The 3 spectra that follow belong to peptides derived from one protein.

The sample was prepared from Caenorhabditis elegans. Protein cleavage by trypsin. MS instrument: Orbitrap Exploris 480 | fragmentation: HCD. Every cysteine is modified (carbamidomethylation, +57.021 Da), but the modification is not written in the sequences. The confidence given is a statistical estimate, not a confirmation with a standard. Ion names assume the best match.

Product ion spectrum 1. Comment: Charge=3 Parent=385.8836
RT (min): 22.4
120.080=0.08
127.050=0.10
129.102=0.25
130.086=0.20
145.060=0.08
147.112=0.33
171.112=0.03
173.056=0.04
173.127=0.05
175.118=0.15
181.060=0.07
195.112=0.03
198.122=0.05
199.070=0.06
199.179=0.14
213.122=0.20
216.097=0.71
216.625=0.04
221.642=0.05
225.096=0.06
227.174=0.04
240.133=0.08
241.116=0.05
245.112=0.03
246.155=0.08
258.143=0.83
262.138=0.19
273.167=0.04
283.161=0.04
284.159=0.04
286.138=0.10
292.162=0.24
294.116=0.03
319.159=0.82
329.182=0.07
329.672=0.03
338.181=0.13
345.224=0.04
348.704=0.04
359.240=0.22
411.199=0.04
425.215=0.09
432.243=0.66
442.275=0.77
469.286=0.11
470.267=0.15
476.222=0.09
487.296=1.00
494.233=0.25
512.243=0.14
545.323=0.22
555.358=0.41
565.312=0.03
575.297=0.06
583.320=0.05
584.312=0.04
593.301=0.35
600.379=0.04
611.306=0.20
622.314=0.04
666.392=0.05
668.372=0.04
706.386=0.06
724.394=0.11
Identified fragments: 147.112 y1 +K, 262.138 y2 +D, 319.159 y3 +G, 432.243 y4 +I, 216.625 y4 2+, 545.323 y5 +L, 273.167 y5 2+, 338.181 b3 +SLH, 425.215 b4 +S, 512.243 b5 +S, 611.306 b6 +V, 724.394 b7 +L, 129.102 y1-H2O, 130.086 y1-NH3, 245.112 y2-NH3, 494.233 b5-H2O, 593.301 b6-H2O, 706.386 b7-H2O, 173.127 a2, 583.320 a6, 286.138 int. IGD, 411.199 int. HSSV
Interpretation: SLHSSVLIGDK
Match confidence: firm, 99%

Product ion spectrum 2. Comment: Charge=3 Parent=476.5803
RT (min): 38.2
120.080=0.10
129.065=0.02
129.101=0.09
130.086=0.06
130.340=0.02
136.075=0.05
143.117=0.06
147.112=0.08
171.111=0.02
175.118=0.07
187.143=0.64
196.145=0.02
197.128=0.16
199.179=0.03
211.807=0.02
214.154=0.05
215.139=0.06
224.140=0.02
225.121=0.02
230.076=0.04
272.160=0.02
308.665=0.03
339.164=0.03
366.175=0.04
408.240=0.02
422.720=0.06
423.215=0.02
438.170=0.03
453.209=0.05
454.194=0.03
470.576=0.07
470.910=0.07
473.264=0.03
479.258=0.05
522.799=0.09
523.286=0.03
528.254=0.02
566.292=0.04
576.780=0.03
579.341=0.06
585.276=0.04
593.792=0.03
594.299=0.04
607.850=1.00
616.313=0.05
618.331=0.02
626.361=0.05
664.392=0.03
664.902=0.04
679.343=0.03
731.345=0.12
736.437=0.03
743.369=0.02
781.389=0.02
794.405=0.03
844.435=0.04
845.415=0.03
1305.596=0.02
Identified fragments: 147.112 y1 +K, 479.258 y4 +NAF, 616.313 y5 +H, 308.665 y5 2+, 731.345 y6 +D, 366.175 y6 2+, 844.435 y7 +I, 422.720 y7 2+, 593.792 y10 2+ +NDL, 129.101 y1-H2O, 130.086 y1-NH3, 528.254 y9-NH3 2+, 585.276 y10-NH3 2+, 224.140 b2-H2O, 225.121 b2-NH3, 339.164 b3-NH3, 453.209 b4-H2O, 454.194 b4-NH3, 566.292 b5-H2O, 794.405 b7-H2O, 214.154 a2, 470.576 precursor-H2O 3+, 470.910 precursor-NH3 3+, 438.170 int. DHNA, 120.080 Imm-F, 594.299 y10 2+ M+1
Interpretation: QLNDLIDHNAFK
Match confidence: firm, 99%

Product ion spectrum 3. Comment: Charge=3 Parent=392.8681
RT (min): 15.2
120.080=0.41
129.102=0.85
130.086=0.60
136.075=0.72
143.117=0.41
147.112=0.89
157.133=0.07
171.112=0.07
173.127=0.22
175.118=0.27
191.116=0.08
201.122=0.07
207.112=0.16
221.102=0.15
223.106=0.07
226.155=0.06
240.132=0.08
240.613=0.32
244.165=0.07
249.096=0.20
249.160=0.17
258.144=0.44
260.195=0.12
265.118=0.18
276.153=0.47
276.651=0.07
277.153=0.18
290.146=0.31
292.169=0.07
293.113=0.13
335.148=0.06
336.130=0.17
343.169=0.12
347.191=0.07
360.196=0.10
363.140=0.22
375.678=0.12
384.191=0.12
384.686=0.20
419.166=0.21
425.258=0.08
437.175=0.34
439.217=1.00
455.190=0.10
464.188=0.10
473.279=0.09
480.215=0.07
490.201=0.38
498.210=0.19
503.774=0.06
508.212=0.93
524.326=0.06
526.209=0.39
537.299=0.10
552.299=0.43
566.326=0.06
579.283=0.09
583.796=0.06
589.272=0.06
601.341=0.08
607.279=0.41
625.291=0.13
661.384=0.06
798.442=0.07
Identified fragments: 147.112 y1 +K, 276.153 y2 +E, 439.217 y3 +Y, 552.299 y4 +I, 276.651 y4 2+, 455.190 b4, 625.291 b6 +AV, 129.102 y1-H2O, 130.086 y1-NH3, 258.144 y2-H2O, 336.130 b3-H2O, 437.175 b4-H2O, 508.212 b5-H2O, 607.279 b6-H2O, 143.117 int. AV-CO, 171.112 int. AV, 249.160 int. IY-CO, 265.118 int. YE-CO, 277.153 int. IY, 293.113 int. YE, 136.075 Imm-Y
Interpretation: ESHTAVIYEK
Match confidence: firm, 99%

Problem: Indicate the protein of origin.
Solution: Host cell factor homolog hcf-1 (hcf-1, G5EC23).

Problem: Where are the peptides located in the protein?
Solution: ESHTAVIYEK (213-222), SLHSSVLIGDK (270-280), QLNDLIDHNAFK (580-591).

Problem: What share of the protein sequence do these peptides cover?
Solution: 33 out of 782 residues (4%).